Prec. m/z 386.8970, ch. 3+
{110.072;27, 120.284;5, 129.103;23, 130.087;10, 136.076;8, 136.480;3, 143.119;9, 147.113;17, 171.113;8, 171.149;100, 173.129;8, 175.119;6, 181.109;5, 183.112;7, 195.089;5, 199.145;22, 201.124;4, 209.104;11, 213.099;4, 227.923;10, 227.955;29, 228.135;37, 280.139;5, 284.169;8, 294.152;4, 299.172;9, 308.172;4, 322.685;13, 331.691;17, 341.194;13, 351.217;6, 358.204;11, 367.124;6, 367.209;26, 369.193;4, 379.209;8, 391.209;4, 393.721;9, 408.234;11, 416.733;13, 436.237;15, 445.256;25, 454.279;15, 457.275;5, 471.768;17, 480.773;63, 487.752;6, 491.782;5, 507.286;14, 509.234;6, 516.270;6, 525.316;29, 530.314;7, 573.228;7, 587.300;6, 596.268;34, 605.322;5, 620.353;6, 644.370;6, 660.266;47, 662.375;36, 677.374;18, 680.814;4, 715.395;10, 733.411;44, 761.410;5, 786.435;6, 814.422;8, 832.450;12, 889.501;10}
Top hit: VVAGVAHALGHK
Assignment confidence: near certain
Modified residues: none
Formula: C52H87N17O13
Calculated mass: 1157.6669 Da
Error: +1.9 ppm
Cleavages seen: 10 of 11
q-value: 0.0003
Measured neutral mass: 1157.669 Da
Fragment annotation: {"147.113": "y1", "284.169": "y2", "341.194": "y3", "454.279": "y4", "525.316": "y5", "662.375": "y6", "331.691": "y6^2", "733.411": "y7", "367.209": "y7^2", "889.501": "y9", "445.256": "y9^2", "480.773": "y10^2", "530.314": "y11^2", "199.145": "b2", "129.103": "y1-H2O", "130.087": "y1-NH3", "408.234": "y8-NH3^2", "171.149": "a2", "143.119": "int(VA-CO)", "171.113": "int(VA)", "181.109": "int(AH-CO)", "195.089": "int(GH)", "209.104": "int(AH)", "228.135": "int(VAG)", "280.139": "int(AHA)", "299.172": "int(AGVA)", "308.172": "int(VAH)", "379.209": "int(VAHA)", "110.072": "immonium H"}

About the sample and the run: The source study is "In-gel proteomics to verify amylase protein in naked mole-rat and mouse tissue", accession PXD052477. The study's record names Mus musculus and Heterocephalus glaber. Sample conditions: extract: in-gel tryptic digest. enzyme=trypsin. Peptides were fragmented with HCD and the spectra were recorded on Orbitrap Exploris 480.